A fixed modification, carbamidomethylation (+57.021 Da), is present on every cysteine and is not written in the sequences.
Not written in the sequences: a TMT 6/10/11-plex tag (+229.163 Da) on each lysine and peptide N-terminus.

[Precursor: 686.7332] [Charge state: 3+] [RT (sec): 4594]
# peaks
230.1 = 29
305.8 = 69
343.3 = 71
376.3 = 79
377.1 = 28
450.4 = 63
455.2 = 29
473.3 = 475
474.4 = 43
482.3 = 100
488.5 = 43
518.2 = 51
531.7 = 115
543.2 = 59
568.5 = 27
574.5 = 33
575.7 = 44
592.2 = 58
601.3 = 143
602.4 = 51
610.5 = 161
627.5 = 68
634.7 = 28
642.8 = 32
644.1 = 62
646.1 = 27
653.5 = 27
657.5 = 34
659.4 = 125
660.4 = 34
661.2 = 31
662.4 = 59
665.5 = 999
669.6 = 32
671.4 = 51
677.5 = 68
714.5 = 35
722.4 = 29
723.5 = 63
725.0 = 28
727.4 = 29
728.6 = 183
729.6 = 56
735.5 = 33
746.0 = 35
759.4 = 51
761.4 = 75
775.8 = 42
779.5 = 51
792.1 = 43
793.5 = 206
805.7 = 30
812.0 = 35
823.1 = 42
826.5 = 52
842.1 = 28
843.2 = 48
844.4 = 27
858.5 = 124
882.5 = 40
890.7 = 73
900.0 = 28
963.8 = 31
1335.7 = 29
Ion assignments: 376.3 y1 +K, 473.3 y2 +P, 723.5 y4 +IH, 858.5 y14++, 343.3 b1 +L, 759.4 b5, 482.3 b7++ +M(+15.99)G, 531.7 b8++ +V, 1335.7 b11 +SSV, 725.0 b12++ +I, 793.5 b13++ +H, 842.1 b14++ +P, 659.4 b11-H2O++, 610.5 y3 or b10-NH3++, 377.1 y1 M+1, 474.4 y2 M+1
Top hit: LPFTAM(+15.99)GVSSVIHPK - almost certain
Theoretical neutral mass: 2057.1749 Da
Precursor mass error: +1.4 ppm
Matched intensity: 35%
Bond coverage: 8 of 14
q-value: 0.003
From protein: Oxygen-dependent coproporphyrinogen-III oxidase, mitochondrial (Cpox, P36552)
Position in protein: 225-239
Organism: Mus musculus
Observed mass: 2057.178 Da

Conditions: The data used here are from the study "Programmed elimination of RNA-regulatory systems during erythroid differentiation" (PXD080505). Organisms in this study: Homo sapiens and Mus musculus. Digestion protease: trypsin. Fragmentation used: CID. Fragment m/z values are accurate only to about 0.5.